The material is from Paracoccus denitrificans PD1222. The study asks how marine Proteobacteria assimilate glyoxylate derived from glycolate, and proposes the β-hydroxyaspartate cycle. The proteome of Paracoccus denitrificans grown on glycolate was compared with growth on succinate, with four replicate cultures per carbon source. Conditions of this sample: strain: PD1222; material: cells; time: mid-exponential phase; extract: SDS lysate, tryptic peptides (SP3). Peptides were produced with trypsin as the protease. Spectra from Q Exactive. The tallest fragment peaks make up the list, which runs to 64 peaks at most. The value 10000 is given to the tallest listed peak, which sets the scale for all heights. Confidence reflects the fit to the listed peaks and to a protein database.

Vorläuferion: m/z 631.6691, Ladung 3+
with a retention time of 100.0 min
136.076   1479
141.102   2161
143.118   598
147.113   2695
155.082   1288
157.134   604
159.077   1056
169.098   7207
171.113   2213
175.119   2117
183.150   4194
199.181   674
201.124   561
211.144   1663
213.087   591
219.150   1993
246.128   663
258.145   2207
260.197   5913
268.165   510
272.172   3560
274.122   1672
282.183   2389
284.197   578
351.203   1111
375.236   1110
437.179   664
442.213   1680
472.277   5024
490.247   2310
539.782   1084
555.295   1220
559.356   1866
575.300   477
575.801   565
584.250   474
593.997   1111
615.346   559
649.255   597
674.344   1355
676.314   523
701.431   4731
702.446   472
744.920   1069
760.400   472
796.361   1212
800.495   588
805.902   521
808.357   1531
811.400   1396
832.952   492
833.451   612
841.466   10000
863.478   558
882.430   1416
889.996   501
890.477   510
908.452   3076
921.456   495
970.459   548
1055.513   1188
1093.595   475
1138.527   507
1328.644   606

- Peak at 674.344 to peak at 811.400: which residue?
  Observed 137.056, residue mass 137.059, matched to histidine (H).

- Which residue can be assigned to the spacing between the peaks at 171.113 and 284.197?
  The separation is 113.084, consistent with leucine or isoleucine (L/I) at residue mass 113.084.

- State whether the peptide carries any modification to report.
  Yes, list carbamidomethylation on C7.

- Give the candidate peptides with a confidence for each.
  #1 LGIPAIC(+57.02)IFPHSDPDLK (prob. 0.99)

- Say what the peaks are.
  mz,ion
147.113,y1
260.197,y2
472.277,y4
674.344,y6
811.400,y7
908.452,y8
1055.513,y9
1328.644,y11
171.113,b2
284.197,b3
575.801,y10-H2O(2+)
143.118,a2
268.165,internal GIP
282.183,internal IPA
437.179,internal PHSD
442.213,internal PAIC(+57.02)
555.295,internal PAIC(+57.02)I
649.255,internal PHSDPD